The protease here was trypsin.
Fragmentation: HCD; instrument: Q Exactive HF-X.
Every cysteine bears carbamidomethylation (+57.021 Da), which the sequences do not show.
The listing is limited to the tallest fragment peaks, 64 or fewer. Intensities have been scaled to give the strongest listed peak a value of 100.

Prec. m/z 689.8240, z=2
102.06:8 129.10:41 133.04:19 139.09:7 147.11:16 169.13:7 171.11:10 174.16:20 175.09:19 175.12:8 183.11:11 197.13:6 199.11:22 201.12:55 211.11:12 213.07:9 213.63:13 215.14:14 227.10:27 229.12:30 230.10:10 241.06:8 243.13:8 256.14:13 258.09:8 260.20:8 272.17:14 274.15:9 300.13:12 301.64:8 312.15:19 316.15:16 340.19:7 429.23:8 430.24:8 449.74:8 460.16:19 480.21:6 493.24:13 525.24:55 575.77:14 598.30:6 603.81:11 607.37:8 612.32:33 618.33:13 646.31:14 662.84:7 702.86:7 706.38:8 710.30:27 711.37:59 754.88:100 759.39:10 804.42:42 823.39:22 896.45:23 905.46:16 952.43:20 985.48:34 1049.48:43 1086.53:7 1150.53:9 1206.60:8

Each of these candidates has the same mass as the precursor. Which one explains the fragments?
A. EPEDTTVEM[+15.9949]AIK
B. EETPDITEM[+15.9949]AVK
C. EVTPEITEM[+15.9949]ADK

C (EVTPEITEM[+15.9949]ADK). Matched b and y ions stand at 4 for A, 1 for B and 10 for C.

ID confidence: secure
Interpreted peaks:
- a1, 102.06
- y1-H2O, 129.10
- y1, 147.11
- a2, 201.12
- b2-H2O, 211.11
- b2, 229.12
- b3-H2O, 312.15
- y3-NH3, 316.15
- int PEI, 340.19
- y4, 480.21
- y9-CH4SO 2+, 493.24
- y9 2+, 525.24
- y10 2+, 575.77
- y6-CH4SO, 646.31
- y6, 710.30
- y7-CH4SO, 759.39
- y7, 823.39
- y8, 952.43
- y9-CH4SO, 985.48
- y9, 1049.48
- y10-CH4SO, 1086.53
- y10, 1150.53